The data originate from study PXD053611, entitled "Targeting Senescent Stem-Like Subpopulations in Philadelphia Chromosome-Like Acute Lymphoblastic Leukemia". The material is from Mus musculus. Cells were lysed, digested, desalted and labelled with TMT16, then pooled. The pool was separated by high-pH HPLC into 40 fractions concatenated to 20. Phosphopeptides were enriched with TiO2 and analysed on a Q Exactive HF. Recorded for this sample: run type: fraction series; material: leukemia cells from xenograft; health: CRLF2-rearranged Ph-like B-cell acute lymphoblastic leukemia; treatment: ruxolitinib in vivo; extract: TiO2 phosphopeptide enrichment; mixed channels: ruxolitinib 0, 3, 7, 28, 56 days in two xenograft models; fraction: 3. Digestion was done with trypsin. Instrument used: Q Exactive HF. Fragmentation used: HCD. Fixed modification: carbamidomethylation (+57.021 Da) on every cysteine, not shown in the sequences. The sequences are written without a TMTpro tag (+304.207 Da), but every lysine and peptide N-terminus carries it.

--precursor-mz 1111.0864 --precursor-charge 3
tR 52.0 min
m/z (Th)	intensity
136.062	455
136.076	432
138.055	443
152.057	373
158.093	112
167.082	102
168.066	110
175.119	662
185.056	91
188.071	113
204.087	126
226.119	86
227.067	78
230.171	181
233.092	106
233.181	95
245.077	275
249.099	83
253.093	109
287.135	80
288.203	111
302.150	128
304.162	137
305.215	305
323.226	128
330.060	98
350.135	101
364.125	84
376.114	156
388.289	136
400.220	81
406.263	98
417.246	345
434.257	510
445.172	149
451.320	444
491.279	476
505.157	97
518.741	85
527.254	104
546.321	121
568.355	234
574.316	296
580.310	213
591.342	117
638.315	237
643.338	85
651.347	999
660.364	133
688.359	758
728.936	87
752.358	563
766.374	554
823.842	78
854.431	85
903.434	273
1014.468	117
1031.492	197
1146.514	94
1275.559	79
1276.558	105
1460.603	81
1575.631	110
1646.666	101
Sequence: EGINPGY[+79.9663]DDY[+79.9663]ADS[+79.9663]DEDQHDAYLER (confidence 70%)
Assigned peaks: Y immonium (136.076), y1-NH3 (158.093), y1 (175.119), int. DE-H2O (227.067), int. DE (245.077), int. HD (253.093), y2-NH3 (287.135), y2 (304.162), cleaved tag (305.215), int. DAY (350.135), y3-NH3 (400.220), a1 (406.263), y3 (417.246), b1 (434.257), b2 (491.279), y4 (580.310), y5 (651.347), y6 (766.374), y7 (903.434), y8-NH3 (1014.468), y8 (1031.492), y9 (1146.514), y10 (1275.559), y10+i (1276.558)